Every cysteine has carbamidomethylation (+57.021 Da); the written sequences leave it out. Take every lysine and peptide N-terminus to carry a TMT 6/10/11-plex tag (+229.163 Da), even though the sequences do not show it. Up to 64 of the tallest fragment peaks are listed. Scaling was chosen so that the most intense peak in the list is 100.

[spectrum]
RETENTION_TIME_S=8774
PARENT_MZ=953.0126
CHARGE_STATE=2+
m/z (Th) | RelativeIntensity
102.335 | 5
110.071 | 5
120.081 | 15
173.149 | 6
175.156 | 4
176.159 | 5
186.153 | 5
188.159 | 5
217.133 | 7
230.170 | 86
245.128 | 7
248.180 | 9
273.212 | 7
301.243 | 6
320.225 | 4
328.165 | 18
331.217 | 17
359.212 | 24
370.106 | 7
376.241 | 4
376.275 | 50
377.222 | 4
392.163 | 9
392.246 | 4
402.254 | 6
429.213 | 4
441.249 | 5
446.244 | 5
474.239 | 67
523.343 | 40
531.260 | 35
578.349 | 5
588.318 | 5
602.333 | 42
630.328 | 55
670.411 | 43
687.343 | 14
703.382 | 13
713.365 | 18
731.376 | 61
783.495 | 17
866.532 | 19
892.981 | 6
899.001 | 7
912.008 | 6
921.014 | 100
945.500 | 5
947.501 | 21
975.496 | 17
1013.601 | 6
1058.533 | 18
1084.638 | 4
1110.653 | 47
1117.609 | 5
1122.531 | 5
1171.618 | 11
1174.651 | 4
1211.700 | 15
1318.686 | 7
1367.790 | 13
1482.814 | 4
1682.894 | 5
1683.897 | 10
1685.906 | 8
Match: EDGVTPFM[Oxidation]IFFK
Chance of being right: 0.99
PTMs: oxidation on M8
Monoisotopic mass: 1904.0160 Da
Matched intensity: 82%
From protein: Translationally-controlled tumor protein (Tpt1, P63028)
Peak labels:
y1: 376.275
y2: 523.343
y3: 670.411
y4: 783.495
y7: 1174.651
b1: 359.212
b2: 474.239
b3: 531.260
b4: 630.328
b5: 731.376
b7: 975.496
b8: 1122.531
y5-CH4SO: 866.532
y6-CH4SO: 1013.601
y7-CH4SO: 1110.653
y8-CH4SO: 1211.700
y10-CH4SO: 1367.790
y11-CH4SO: 1482.814
b5-H2O: 713.365
b8-CH4SO: 1058.533
b9-CH4SO: 1171.618
b10-CH4SO: 1318.686
a1: 331.217
a2: 446.244
a4: 602.333
a5: 703.382
a7: 947.501
parent-CH4SO++: 921.014
internal PF-CO: 217.133
internal PF: 245.128
internal PFM[Oxidation]: 392.163
Imm-F: 120.081
cleaved tag: 230.170

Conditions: The origin of the sample is Mus musculus. The sample: material: primary lung fibroblasts; tmt channels: control, hypoosmotic, hyperosmotic, low temperature, high temperature (duplicates) mixed in one run. Protein cleavage by trypsin. MS instrument: Q Exactive | fragmentation: HCD.